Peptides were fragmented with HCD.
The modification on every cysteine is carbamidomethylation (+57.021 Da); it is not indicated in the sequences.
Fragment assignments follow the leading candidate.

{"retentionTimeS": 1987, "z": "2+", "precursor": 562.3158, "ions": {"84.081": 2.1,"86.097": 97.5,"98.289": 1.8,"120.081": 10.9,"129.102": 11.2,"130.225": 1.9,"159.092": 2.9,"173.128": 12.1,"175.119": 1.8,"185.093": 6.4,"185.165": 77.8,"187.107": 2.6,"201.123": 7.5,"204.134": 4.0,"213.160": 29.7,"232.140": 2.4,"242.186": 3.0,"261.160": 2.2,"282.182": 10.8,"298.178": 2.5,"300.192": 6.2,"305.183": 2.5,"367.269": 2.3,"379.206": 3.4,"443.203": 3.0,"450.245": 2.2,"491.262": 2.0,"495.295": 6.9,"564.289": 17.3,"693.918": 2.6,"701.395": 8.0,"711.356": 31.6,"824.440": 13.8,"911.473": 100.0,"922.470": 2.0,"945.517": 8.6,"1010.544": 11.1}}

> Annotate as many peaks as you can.
86.097	imm L/I
120.081	imm F
173.128	internal SL-CO
175.119	y_1+
185.165	a_2+
187.107	internal VS
201.123	internal SL
213.160	b_2+
232.140	y_2+
261.160	internal LF
282.182	b_3-H2O+
300.192	b_3+
379.206	y_3+
450.245	y_4+
564.289	y_5+
711.356	y_6+
824.440	y_7+
911.473	y_8+
1010.544	y_9+

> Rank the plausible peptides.
IVSLFNAFGR
Certainty: high, 99%

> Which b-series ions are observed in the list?
b2 and b3.

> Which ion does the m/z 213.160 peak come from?
The m/z 213.160 peak is b_2+, meaning the first 2 residues (IV), charge 1+.

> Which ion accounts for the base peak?
The signal at m/z 911.473 corresponds to y_8+, namely the last 8 residues (SLFNAFGR), charge 1+.